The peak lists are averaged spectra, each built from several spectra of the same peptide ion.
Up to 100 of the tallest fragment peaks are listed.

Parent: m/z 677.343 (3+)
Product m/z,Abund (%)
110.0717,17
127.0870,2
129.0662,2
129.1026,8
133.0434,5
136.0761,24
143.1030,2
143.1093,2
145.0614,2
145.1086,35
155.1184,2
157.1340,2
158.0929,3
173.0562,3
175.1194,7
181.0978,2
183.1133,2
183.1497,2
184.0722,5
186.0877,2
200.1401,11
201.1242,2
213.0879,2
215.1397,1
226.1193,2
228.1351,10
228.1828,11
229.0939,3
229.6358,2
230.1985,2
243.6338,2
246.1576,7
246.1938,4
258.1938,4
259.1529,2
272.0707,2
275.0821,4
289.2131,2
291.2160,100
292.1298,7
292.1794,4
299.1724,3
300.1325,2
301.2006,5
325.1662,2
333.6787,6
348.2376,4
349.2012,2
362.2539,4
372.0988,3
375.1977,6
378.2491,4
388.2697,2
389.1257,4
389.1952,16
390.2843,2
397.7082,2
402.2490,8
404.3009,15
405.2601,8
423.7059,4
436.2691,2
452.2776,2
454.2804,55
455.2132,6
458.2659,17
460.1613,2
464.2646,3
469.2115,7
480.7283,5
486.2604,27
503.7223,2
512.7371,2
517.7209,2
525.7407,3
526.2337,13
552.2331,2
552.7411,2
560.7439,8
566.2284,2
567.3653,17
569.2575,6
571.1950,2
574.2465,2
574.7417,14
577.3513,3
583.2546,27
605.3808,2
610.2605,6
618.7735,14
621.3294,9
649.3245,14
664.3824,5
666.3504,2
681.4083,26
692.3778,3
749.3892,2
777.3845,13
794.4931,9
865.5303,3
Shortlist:
* (itraq4)-FGHYQC(cam)NNAINIYK(itraq4) [99%]
PTMs: an iTRAQ 4-plex tag on the N-terminus, carbamidomethylation on C6 and an iTRAQ 4-plex tag on K14; Share of listed intensity explained: 72%; Order taken from the database: none
Peak annotations:
ion	m/z
y1	291.22
y2	454.28
cleaved tag	145.11
b8^2+	583.25
b3	486.26
y4	681.41
Imm-Y	136.08
y3	567.37
Imm-H	110.07
a3	458.27
b5^2+	389.20
b9^2+	618.77
b8-17^2+	574.74
b4	649.32
b5	777.38
b7^2+	526.23
internal-IN-28	200.14
internal-IN	228.14
a4	621.33
y5	794.49
internal-YQ	292.13
b6^2+	469.21
b9-17^2+	610.26
y4-17	664.38
Imm-C(cam)	133.04
internal-C(cam)NN	389.13
internal-C(cam)N	275.08
b1	292.18
internal-NN	229.09
y6	865.53
internal-NAI	299.17
internal-NA-28	158.09
b4^2+	325.17
internal-C(cam)NNA	460.16
a5	749.39
b8-18^2+	574.25
b7-17^2+	517.72
internal-NNA	300.13
internal-NA	186.09
y2-18	436.27
b2	349.20
b3^2+	243.63

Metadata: Species: Plasmodium falciparum. Fragmented by HCD.